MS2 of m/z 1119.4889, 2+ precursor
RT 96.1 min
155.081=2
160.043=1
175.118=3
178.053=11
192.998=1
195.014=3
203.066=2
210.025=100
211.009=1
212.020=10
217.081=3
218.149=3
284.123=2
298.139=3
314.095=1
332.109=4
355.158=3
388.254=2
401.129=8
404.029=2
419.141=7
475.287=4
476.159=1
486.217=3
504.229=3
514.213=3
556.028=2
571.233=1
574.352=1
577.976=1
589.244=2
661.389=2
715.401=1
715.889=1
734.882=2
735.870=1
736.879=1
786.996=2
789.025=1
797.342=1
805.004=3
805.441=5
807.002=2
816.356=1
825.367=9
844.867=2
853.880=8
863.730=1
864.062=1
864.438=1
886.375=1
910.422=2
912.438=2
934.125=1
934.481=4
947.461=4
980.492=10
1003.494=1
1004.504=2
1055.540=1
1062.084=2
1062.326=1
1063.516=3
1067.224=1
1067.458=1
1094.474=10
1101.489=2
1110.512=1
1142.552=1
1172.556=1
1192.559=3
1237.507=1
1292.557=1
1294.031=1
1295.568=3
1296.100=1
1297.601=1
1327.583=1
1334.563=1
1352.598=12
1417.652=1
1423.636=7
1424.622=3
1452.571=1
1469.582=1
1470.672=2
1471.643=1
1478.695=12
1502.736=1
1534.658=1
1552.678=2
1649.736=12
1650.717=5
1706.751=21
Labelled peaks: y2 +AK at 218.149 | y4 +GL at 388.254 | y5 +S at 475.287 | y6 +V at 574.352 | y7 +S at 661.389 | y9 +GS at 805.441 | y10 +E at 934.481 | y11 +E at 1063.516 | y12 +E at 1192.559 | y13 +C at 1295.568 | y14 +G at 1352.598 | y15 +A at 1423.636 | y16 +E at 1552.678 | y17 +P at 1649.736 | y17++ at 825.367 | y18 +G at 1706.751 | y18++ at 853.880 | y19++ +I at 910.422 | b2 +SE at 217.081 | b3 +D at 332.109 | b4 +S at 419.141 | b6 +IG at 589.244 | b9 +PEA at 886.375 | y16-H2O at 1534.658 | y17-H2O++ at 816.356 | y18-H2O++ at 844.867 | y22-NH3++ at 1067.458 | b3-H2O at 314.095 | b4-H2O at 401.129 | b5-H2O at 514.213 | b6-H2O at 571.233 | int(GPE) at 284.123 | int(PEA) at 298.139 | int(GPEA) at 355.158
Leading candidate: SEDSIGPEAGCEEEGSSVSGLAK (0.99)
Mods: none | Theoretical neutral mass: 2236.9642 Da | Mass error: -0.4 ppm | Protein: Clustered mitochondria protein homolog (Cluh, Q5SW19) | Observed mass: 2236.963 Da

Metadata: Species listed for the study: Homo sapiens and Mus musculus. Proteins were cut into peptides with trypsin. The instrument in this experiment was Q Exactive.